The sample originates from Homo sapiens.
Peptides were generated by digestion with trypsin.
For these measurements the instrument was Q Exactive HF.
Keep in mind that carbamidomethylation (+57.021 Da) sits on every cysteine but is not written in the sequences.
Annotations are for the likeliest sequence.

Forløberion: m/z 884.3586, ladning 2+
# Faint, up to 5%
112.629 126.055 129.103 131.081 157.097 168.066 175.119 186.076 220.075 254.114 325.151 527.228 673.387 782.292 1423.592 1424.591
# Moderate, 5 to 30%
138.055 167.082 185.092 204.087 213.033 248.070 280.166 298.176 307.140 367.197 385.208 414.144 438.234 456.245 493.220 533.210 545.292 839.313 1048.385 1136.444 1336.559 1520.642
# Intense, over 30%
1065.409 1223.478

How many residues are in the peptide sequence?
Length: 16 residues.

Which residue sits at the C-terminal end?
That is arginine (R).

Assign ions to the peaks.
157.097 (PS-CO internal), 167.082 (PS-H2O internal), 175.119 (y1+), 185.092 (PS internal), 220.075 (a2+), 248.070 (b2+), 280.166 (PSL-H2O internal), 298.176 (PSL internal), 385.208 (PSLS internal), 414.144 (b4-H2O+), 456.245 (PSLSA internal), 493.220 (y4+), 527.228 (b5-H2O+), 533.210 (y9++), 782.292 (y6+), 839.313 (y7+), 1048.385 (y9-NH3+), 1065.409 (y9+), 1136.444 (y10+), 1223.478 (y11+), 1336.559 (y12+), 1423.592 (y13+), 1424.591 (y13+ iso1), 1520.642 (y14+)

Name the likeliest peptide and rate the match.
1. SCPSLSAPEGCESACR: 0.99

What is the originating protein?
IgGFc-binding protein (FCGBP, Q9Y6R7), residues 2353 to 2368.